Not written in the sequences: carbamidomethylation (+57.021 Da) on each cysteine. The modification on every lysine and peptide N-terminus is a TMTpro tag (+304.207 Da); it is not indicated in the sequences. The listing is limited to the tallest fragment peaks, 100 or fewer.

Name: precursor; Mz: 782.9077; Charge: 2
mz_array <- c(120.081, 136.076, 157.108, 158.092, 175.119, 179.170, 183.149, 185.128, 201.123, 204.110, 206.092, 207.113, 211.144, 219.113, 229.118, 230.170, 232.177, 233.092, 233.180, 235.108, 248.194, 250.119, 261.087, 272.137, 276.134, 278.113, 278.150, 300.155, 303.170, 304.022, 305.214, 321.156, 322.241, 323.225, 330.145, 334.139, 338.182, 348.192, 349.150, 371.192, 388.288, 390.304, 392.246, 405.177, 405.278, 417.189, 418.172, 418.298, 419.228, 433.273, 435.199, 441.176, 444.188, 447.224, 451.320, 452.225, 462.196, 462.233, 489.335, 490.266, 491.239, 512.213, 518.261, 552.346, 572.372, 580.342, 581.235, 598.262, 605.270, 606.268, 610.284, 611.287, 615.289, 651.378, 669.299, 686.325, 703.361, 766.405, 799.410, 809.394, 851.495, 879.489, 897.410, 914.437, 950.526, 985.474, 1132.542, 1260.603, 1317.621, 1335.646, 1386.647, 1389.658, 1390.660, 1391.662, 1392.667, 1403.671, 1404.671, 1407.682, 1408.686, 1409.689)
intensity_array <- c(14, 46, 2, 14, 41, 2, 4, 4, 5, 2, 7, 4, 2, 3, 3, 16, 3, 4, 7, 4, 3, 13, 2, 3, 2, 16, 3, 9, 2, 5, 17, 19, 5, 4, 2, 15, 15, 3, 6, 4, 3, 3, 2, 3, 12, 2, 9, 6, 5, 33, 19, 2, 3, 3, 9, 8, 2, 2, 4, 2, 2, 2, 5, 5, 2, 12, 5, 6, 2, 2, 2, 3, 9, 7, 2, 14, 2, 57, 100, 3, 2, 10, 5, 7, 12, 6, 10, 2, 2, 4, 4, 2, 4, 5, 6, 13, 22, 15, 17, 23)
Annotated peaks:
mz,ion
120.081,Imm-F
136.076,Imm-Y
157.108,y1-H2O
158.092,y1-NH3
175.119,y1
185.128,internal IA
201.123,internal DI-CO
207.113,internal AY-CO
219.113,internal FA
229.118,internal DI
235.108,internal AY
250.119,internal YN-CO
278.113,internal YN
300.155,internal ADI
305.214,whole tag
321.156,y2-NH3
334.139,internal FAD
338.182,y2
348.192,internal IAY
349.150,internal AYN
371.192,internal ADIA
405.278,a1
433.273,b1
435.199,y3-NH3
441.176,internal YNY
447.224,internal FADI
452.225,y3
462.233,internal IAYN
512.213,internal AYNY
552.346,a2
580.342,b2
598.262,y4-NH3
615.289,y4
651.378,b3
669.299,y5-NH3
686.325,y5
766.405,b4
799.410,y6
851.495,a5
879.489,b5
897.410,y7-NH3
914.437,y7
950.526,b6
985.474,y8
1132.542,y9
Shortlist:
1) QFADIAYNYR | 0.99
Chemical formula: C66[13C]7H106N16[15N]2O20; Calculated mass: 1563.8006 Da; Error: +0.1 ppm; Neutral mass: 1563.801 Da

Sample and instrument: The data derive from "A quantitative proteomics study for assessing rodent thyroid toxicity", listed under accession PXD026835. Source species: Rattus norvegicus. Recorded for this sample: strain: Wistar (RjHan:WI), male; material: liver; fraction: 2. The digest was prepared with trypsin. For these measurements the instrument was Q Exactive HF and fragmentation was done by HCD.